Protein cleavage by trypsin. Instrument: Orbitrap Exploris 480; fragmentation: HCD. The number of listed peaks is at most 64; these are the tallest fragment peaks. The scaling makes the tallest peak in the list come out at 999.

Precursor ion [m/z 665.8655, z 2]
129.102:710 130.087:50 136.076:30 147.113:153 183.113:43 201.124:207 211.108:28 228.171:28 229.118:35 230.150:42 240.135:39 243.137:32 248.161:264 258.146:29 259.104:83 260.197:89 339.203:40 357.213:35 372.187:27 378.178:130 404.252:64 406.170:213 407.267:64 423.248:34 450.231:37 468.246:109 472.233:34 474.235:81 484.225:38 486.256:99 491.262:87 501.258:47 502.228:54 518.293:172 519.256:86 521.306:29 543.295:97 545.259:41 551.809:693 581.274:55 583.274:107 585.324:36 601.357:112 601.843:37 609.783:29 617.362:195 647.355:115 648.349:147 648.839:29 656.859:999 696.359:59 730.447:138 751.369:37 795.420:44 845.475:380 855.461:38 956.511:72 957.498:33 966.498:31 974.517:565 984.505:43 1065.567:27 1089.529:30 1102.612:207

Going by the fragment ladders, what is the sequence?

Precursor: m/z 665.8655; charge: 2+; neutral mass: 1329.716 Da.

The y ladder begins at 19.018 (water plus a proton) and is read from the C-terminus:
y1 147.113: +128.095 = K
y2 248.161: +101.048 = T
y? 404.252: +156.091 = possibly R, or G + V
y? 518.293: +114.041 = N
y? 617.362: +99.069 = V
y? 730.447: +113.085 = L/I
y? 845.475: +115.028 = D
y? 974.517: +129.042 = E
y? 1102.612: +128.095 = K
End of the y ladder to MH+: 228.11 = possibly D + L/I, or E + V, or M + P

b ladder, read from the N-terminal end, beginning with a proton (1.007):
b2 229.118: +228.111 = possibly D + L/I, or E + V, or M + P
b3 357.213: +128.095 = K
b4 486.256: +129.043 = E
b? 984.505: +498.249 = a gap of unknown composition
MH+ less water exceeds the last b ion by 328.21, corresponding to a gap of unknown composition

b 984.505 plus y 404.252 differs from the neutral mass plus two protons by 57.03 = G
b 984.505 plus y 248.161 differs from the neutral mass plus two protons by 99.06 = V

Partial sequence: [gap 228.111]KEDLVNGVTK. Leu and Ile weigh the same, so both are written L.

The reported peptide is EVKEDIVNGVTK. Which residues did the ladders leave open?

Gap 228.111 -> EV (228.111)
Its calculated mass is 1329.714 Da, and the precursor gives 1329.716.

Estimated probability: 99%
Explained peaks:
m/z 129.102: y1-H2O
m/z 130.087: y1-NH3
m/z 147.113: y1
m/z 201.124: a2
m/z 211.108: b2-H2O
m/z 228.171: internal-VK
m/z 229.118: b2
m/z 230.150: y2-H2O
m/z 240.135: internal-KE-H2O
m/z 248.161: y2
m/z 258.146: internal-KE
m/z 339.203: b3-H2O
m/z 357.213: b3
m/z 372.187: internal-NGVT
m/z 404.252: y4
m/z 468.246: b4-H2O
m/z 486.256: b4
m/z 518.293: y5
m/z 543.295: y10-NH3^2
m/z 551.809: y10^2
m/z 583.274: b5-H2O
m/z 617.362: y6
m/z 656.859: p-H2O^2
m/z 696.359: b6-H2O
m/z 730.447: y7
m/z 795.420: b7-H2O
m/z 845.475: y8
m/z 956.511: y9-H2O
m/z 957.498: y9-NH3
m/z 966.498: b9-H2O
m/z 974.517: y9
m/z 984.505: b9
m/z 1065.567: b10-H2O
m/z 1102.612: y10